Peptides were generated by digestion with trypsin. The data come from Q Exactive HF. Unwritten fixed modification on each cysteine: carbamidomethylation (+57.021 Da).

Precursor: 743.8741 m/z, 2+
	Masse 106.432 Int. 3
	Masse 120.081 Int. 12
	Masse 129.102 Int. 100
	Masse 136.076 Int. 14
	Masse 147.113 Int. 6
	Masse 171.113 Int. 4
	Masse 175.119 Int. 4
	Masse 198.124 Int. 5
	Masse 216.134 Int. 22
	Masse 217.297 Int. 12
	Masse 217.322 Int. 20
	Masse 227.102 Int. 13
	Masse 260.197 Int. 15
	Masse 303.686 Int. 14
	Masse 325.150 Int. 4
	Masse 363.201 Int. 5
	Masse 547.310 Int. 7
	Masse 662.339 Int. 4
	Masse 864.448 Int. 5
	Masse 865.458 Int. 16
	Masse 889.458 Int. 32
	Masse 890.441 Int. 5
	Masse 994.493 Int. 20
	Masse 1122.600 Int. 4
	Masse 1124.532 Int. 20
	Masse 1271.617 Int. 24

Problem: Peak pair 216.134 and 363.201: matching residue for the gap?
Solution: The spacing of 147.067 matches phenylalanine (F), whose residue mass is 147.068.

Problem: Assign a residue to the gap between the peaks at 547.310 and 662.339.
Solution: Gap of 115.029 observed, consistent with residue mass 115.027 for aspartate (D).

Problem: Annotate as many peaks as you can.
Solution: 147.113 y1+ +K, 260.197 y2+ +L, 547.310 y5+ +ATD, 662.339 y6+ +D, 1271.617 y11+, 216.134 b2+ +SK, 363.201 b3+ +F, 129.102 y1-H2O+, 198.124 b2-H2O+, 120.081 imm F, 136.076 imm Y

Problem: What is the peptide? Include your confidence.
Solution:
#1 SKFGYELDATDLK | almost certain, 99%

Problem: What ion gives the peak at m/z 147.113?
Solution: The annotation at m/z 147.113 is y1+, which stands for the last residue (K), charge 1+.

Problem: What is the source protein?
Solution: Asparagine--tRNA ligase (asnS, Q8DTM2), residues 92 to 104.

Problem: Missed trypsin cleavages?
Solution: missed=1; after K2.

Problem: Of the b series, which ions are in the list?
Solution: b2 and b3.